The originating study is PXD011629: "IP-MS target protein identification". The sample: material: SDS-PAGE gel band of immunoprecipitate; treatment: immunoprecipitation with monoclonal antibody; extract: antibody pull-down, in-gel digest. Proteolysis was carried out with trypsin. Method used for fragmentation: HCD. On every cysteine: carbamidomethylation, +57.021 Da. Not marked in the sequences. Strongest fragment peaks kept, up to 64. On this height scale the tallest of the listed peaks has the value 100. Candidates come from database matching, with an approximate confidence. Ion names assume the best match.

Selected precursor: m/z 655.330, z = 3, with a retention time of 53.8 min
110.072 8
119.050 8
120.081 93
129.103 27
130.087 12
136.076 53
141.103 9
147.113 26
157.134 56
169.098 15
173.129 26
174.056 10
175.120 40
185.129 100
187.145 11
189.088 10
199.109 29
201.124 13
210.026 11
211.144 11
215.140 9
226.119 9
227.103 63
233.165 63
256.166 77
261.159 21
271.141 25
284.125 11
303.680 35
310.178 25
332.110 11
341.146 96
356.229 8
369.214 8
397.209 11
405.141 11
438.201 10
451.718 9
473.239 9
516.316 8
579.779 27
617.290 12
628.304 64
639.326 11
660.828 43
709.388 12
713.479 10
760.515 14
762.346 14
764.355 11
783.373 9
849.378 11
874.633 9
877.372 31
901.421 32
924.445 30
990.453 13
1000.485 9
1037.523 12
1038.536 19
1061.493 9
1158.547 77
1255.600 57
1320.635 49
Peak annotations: y1 at 147.11 | y2 at 310.18 | y3 at 473.24 | y5 at 762.35 | y6 at 877.37 | y7 at 990.45 | y8 at 1061.49 | y9 at 1158.55 | y9²⁺ at 579.78 | y10 at 1255.60 | y10²⁺ at 628.30 | b2 at 185.13 | b3 at 256.17 | b7 at 709.39 | y1-H2O at 129.10 | y1-NH3 at 130.09 | a2 at 157.13 | internal PEN at 341.15 | internal PAID at 397.21 | internal DW(+31.99)A at 405.14 | internal PENP at 438.20 | immonium Y at 136.08
Match: LAALPENPPAIDW(+31.99)AYYK
Posterior probability: 85%
Not ruled out: something else (15%)
Calculated mass: 1962.9727 Da
Share of listed intensity explained: 49%
Protein: ATP synthase peripheral stalk subunit d, mitochondrial (ATP5PD, O75947)